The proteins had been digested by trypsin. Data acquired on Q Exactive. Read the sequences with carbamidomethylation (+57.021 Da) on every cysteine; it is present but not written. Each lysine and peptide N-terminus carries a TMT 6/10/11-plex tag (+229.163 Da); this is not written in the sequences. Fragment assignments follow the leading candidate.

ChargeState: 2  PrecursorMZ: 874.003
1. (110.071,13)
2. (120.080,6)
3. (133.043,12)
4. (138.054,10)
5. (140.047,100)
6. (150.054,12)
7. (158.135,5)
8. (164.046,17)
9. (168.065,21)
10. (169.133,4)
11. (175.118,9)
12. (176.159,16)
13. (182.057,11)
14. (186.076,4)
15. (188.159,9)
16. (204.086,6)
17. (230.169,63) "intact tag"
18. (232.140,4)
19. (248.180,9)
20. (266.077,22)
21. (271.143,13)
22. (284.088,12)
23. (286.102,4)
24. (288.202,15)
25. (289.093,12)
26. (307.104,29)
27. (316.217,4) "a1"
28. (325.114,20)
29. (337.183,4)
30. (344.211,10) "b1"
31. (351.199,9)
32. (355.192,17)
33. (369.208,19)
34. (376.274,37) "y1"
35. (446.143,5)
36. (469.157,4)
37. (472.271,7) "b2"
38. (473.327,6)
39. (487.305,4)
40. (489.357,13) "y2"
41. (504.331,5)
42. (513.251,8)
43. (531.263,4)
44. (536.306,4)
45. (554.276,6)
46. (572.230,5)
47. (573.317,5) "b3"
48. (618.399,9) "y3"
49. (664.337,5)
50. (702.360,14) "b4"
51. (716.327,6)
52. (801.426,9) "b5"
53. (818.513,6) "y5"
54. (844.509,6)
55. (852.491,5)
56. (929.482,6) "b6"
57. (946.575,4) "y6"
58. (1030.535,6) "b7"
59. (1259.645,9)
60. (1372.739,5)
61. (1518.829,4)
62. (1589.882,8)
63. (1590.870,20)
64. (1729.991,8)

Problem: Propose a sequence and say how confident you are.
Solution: NQTEVQTVELK [high]

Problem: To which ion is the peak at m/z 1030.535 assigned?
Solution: Identity of m/z 1030.535: b7 - the first 7 residues (NQTEVQT), charge 1+.

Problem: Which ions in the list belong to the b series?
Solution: b1, b2, b3, b4, b5, b6 and b7.